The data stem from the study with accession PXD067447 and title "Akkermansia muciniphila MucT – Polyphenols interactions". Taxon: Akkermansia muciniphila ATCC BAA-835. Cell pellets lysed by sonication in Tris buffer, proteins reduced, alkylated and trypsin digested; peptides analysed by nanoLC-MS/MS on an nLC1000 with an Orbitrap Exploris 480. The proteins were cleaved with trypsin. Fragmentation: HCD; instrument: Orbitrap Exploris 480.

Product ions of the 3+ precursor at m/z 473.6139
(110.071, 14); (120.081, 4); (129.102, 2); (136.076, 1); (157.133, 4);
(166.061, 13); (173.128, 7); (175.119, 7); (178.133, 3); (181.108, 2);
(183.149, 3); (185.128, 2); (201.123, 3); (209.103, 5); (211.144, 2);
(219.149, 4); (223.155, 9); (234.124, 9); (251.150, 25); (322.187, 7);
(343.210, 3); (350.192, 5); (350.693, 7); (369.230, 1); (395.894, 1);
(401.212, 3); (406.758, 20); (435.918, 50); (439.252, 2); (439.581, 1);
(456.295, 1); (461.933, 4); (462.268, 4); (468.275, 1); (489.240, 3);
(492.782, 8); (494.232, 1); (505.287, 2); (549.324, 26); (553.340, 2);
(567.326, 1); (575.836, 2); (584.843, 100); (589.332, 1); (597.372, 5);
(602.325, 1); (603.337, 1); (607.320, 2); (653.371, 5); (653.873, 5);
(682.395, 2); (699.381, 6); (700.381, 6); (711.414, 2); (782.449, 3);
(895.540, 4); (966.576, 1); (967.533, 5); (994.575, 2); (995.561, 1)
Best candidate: LHAIGDLSRIPAR
Probability: 0.85
Runners-up: LHAIGDLSRLPAR (confidence 0.10)
Mass alone cannot separate the I and L versions.
PTMs: none
Error: +3.2 ppm
Explained intensity: 74%
Bonds covered: 8 of 12
Source protein: Isoprenyl transferase (Amuc_1193, B2URD3)
Peak assignments (best match): 584.843 = y11 2+; 435.918 = y12 3+; 549.324 = y10 2+; 251.150 = b2; 406.758 = y7 2+; 110.071 = imm(H); 223.155 = a2; 492.782 = y9 2+; 173.128 = internal-LS-CO; 175.119 = y1; 322.187 = b3; 967.533 = y9-NH3; 653.873 = y12 2+ isotope; 209.103 = internal-HA; 653.371 = y12 2+; 157.133 = internal-AI-CO; 183.149 = internal-IP-CO; 343.210 = y3; 201.123 = internal-LS; 211.144 = internal-IP; 682.395 = y6-NH3; 575.836 = y11-H2O 2+; 181.108 = internal-HA-CO; 185.128 = internal-AI; 607.320 = b6; 456.295 = y4